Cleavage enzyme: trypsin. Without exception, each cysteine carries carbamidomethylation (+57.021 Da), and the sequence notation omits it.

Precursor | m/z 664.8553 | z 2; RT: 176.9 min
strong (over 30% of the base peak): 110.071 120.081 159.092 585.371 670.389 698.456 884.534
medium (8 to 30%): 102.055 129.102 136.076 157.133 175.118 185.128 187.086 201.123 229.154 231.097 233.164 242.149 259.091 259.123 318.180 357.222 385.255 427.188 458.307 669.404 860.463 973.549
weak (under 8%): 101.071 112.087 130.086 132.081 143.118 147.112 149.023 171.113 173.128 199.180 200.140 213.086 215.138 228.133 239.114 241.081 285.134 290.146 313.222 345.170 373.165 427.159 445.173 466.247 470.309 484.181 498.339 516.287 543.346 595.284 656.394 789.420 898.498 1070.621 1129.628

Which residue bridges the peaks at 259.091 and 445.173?
Spacing 186.082 -> tryptophan (W), residue mass 186.079.

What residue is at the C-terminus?
Leucine or isoleucine, written L/I.

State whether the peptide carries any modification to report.
None to report.

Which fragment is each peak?
229.154 y2+
385.255 y3+
498.339 y4+
585.371 y5+
698.456 y6+
884.534 y7+
1070.621 y8+
259.091 b2+
445.173 b3+
241.081 b2-H2O+
427.159 b3-H2O+
102.055 a1+
231.097 a2+
357.222 internal SLR
470.309 internal LSLR
112.087 imm. R-NH3
159.092 imm. W

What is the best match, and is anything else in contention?
EEWWLSLRPL
ID confidence: near certain
Close rivals: none in contention

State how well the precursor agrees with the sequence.
The m/z calculates to 664.8535, so the error is +2.7 ppm.